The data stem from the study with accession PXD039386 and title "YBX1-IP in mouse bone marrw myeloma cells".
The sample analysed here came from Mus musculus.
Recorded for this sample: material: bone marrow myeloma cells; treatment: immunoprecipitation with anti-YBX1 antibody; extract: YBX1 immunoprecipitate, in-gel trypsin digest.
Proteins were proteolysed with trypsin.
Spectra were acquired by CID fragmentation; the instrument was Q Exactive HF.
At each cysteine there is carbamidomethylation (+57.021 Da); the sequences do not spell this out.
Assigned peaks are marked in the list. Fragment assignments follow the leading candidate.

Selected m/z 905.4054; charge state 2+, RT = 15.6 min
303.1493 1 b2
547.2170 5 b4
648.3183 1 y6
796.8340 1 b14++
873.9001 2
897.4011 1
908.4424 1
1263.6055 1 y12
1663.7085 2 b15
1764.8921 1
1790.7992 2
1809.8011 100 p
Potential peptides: {"[+43.0058]-KMEDGVGCLETAEEAK": "speculative"}
Observed mass: 1808.796 Da